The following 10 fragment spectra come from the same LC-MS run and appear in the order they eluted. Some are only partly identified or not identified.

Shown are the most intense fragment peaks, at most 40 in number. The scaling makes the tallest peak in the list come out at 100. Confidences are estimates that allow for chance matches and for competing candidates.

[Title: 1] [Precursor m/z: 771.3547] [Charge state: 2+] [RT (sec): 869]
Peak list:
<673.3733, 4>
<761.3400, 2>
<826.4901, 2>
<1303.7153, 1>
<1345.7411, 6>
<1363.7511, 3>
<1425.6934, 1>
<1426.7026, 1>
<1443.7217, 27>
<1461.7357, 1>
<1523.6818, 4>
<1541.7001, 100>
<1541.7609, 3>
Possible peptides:
1. RQS[Phospho]PS[Phospho]PSTRPIR	0.55
Interpreted peaks:
y7: 826.4901
precursor: 1541.7001

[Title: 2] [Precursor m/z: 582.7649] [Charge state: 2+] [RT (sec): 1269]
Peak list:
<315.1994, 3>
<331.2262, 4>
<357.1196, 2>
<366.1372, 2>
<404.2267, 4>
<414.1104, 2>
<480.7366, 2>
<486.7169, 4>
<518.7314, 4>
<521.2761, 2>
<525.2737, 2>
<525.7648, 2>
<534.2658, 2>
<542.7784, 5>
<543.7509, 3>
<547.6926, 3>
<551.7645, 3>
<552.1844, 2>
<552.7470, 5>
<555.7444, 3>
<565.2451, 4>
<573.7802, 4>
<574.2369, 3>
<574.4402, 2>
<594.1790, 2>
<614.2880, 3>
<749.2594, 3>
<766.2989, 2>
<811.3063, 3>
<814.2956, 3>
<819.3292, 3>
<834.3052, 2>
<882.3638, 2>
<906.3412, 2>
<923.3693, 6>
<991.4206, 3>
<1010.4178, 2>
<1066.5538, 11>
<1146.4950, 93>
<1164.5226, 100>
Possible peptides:
1. QLSY[Phospho]FDRR	0.90
Organism: Homo sapiens
Order not fixed by the main ion series: S3-D6
Interpreted peaks:
y2: 331.2262
y6: 923.3693
y7 2+: 518.7314
b6: 834.3052
y5-NH3: 819.3292
y6-NH3: 906.3412
precursor: 1164.5226

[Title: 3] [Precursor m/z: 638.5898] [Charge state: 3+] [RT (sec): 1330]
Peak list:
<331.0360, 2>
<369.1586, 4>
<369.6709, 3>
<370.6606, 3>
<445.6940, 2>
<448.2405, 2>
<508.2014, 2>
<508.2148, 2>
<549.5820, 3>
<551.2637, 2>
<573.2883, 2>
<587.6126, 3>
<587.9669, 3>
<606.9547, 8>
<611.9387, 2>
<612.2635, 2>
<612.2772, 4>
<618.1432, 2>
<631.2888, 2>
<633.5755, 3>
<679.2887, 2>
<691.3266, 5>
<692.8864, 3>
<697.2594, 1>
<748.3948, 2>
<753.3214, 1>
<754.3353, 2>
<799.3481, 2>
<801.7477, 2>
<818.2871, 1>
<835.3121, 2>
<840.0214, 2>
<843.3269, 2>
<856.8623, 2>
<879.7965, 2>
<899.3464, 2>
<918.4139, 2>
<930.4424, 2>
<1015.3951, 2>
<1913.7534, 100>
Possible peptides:
1. GYDRYEDYDY[Phospho]RYR	0.30
2. GYDRYEDYDYRY[Phospho]R	0.30
The doubt is over which residue is modified.
Interpreted peaks (top candidate):
y4 2+: 369.1586
y6: 1015.3951
y6 2+: 508.2014
b7: 899.3464
y5-NH3: 835.3121
precursor: 1913.7534

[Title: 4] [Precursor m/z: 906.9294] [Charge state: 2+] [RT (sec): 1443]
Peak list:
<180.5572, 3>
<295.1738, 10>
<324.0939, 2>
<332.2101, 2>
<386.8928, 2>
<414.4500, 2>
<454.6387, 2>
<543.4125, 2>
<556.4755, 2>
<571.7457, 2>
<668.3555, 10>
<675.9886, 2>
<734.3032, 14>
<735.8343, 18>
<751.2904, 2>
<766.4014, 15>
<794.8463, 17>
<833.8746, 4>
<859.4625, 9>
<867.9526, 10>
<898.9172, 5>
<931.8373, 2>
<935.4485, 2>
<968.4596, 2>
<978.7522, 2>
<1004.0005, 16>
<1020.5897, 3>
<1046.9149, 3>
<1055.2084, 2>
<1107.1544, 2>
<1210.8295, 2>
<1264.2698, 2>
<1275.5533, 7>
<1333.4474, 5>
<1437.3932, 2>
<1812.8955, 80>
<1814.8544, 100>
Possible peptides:
1. KPSPQEVSELQATY[Phospho]R	0.30
2. KPSPQEVS[Phospho]ELQATYR	0.15
3. KPSPQEVSELQAT[Phospho]YR	0.10
The doubt is over which residue is modified.
Interpreted peaks (top candidate):
y10: 1275.5533
b7: 766.4014
y14-H2O 2+: 833.8746
b3-H2O: 295.1738

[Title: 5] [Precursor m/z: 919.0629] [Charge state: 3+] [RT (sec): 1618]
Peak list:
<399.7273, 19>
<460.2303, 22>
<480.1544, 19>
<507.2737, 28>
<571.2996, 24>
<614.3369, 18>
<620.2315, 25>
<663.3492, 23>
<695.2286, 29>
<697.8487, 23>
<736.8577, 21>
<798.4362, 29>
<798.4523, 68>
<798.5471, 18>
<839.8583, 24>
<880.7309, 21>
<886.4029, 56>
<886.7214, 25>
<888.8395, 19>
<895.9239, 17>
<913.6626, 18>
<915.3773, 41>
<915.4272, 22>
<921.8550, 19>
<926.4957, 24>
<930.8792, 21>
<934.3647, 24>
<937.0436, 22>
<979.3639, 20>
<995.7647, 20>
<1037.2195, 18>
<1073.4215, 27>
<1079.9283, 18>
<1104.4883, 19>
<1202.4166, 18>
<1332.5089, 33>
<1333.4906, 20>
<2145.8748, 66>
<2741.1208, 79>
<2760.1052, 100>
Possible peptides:
1. DQPDGSSLS[Phospho]PAQS[Phospho]PSQSQPPAASSLR	0.25
2. DQPDGSS[Phospho]LSPAQS[Phospho]PSQSQPPAASSLR	0.05
3. DQPDGS[Phospho]SLS[Phospho]PAQSPSQSQPPAASSLR	0.05
4. DQPDGSS[Phospho]LS[Phospho]PAQSPSQSQPPAASSLR	0.05
The doubt is over which residue is modified.
Interpreted peaks (top candidate):
y8: 798.4523
y8 2+: 399.7273
y9: 926.4957
y10 2+: 507.2737
y11 2+: 571.2996
y13 2+: 663.3492
y14-H3PO4 2+: 697.8487
b13-H3PO4: 1332.5089
precursor-H3PO4 3+: 886.4029

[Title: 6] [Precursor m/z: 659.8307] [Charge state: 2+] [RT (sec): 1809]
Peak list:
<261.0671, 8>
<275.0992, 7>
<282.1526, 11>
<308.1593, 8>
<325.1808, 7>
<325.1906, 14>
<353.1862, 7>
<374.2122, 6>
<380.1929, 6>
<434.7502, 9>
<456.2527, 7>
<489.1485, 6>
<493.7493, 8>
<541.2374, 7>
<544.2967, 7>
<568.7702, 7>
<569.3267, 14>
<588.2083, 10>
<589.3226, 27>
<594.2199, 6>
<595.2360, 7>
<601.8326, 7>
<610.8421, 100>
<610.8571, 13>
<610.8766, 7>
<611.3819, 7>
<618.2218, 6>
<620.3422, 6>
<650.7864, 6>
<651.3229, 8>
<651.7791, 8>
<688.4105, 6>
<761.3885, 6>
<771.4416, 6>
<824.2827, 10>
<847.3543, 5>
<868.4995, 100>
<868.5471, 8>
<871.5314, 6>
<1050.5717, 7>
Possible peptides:
1. T[Phospho]PTAPAVNLAGAR	0.85
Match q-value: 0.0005
Organism: Homo sapiens
Order not fixed by the main ion series: T1-A4, A6-L9, A10-R13
Interpreted peaks:
y4: 374.2122
y8: 771.4416
y9: 868.4995
y9 2+: 434.7502
b7-H3PO4: 620.3422
precursor-H3PO4 2+: 610.8421

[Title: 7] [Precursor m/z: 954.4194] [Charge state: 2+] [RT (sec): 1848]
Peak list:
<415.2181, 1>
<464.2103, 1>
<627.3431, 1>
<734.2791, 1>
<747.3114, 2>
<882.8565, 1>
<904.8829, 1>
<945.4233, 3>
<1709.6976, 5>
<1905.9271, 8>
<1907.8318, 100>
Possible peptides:
1. VVESPDFSKDEDY[Phospho]LGK	0.45
2. VVESPDFS[Phospho]KDEDYLGK	0.10
The doubt is over which residue is modified.
Interpreted peaks (top candidate):
y12 2+: 747.3114
y14: 1709.6976
y15 2+: 904.8829
b4: 415.2181
precursor-H2O 2+: 945.4233
precursor: 1907.8318

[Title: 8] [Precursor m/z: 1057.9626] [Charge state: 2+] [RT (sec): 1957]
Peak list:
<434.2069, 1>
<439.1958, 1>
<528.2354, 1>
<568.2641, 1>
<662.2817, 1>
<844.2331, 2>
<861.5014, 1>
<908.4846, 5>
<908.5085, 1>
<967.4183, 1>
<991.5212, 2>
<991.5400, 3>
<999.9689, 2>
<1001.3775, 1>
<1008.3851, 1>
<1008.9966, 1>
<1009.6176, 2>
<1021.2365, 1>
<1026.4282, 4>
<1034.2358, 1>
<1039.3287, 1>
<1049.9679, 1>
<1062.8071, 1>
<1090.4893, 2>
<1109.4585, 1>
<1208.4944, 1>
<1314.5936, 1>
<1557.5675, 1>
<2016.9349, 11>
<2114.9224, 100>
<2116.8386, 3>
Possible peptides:
1. SPSGGAAGPLLT[Phospho]PSQS[Phospho]LDGSR	0.25
2. SPSGGAAGPLLT[Phospho]PS[Phospho]QSLDGSR	0.20
3. SPSGGAAGPLLT[Phospho]PSQSLDGS[Phospho]R	0.10
The doubt is over which residue is modified.
Interpreted peaks (top candidate):
y4: 434.2069
y9: 1026.4282
b7: 528.2354
b11: 908.4846
y10-H3PO4: 1109.4585
b6-H2O: 439.1958
b12-H3PO4: 991.5212
precursor: 2114.9224

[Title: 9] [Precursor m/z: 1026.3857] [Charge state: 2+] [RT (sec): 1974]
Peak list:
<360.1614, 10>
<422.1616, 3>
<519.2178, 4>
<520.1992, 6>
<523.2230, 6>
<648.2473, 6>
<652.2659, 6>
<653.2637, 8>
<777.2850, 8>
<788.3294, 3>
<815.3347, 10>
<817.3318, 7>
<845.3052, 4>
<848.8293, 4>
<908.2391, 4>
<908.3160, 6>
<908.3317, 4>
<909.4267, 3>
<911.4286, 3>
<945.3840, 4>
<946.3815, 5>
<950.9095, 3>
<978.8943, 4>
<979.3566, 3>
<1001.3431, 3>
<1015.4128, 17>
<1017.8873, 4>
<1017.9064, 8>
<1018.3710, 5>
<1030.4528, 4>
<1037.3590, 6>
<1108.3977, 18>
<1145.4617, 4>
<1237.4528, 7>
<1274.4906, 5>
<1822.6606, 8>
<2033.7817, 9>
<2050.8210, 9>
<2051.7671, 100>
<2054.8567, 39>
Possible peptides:
1. VMEYEYEAEMEETY[Phospho]R	0.98
Organism: Homo sapiens
Order not fixed by the main ion series: V1-E3, E12-R15
Interpreted peaks:
y4: 648.2473
y5: 777.2850
y6: 908.3160
y7: 1037.3590
y8: 1108.3977
y9: 1237.4528
b3: 360.1614
b4: 523.2230
b5: 652.2659
b6: 815.3347
b8: 1015.4128
precursor-NH3 2+: 1017.8873
precursor: 2051.7671

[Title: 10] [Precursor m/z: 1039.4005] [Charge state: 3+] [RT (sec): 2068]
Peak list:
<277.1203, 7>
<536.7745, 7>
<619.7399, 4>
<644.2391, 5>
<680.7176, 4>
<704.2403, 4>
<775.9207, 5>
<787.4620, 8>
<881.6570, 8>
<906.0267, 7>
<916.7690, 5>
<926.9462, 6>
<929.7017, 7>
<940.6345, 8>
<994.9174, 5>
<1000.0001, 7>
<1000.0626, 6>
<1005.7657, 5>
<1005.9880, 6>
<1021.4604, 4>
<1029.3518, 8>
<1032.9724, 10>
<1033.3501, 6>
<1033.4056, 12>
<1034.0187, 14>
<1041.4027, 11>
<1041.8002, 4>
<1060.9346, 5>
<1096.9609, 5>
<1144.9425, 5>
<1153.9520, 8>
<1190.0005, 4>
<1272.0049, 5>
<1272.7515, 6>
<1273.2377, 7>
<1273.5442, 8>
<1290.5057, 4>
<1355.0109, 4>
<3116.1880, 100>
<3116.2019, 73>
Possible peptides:
1. EFMEDSAGEGATEFHDY[Phospho]EGGGIGEGEGMK	0.60
Interpreted peaks:
y20 2+: 1060.9346
y22 2+: 1153.9520
y25 2+: 1290.5057
y26 2+: 1355.0109
b2: 277.1203
y22-H2O 2+: 1144.9425
precursor-H2O 3+: 1033.4056
precursor: 3116.2019

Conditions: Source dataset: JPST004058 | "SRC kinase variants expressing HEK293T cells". This sample is of Homo sapiens origin. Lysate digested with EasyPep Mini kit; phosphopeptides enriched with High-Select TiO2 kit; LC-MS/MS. Experimental condition: strain: HEK293T; material: cell lysate; extract: TiO2 phosphopeptide enrichment. The proteins were cleaved with trypsin.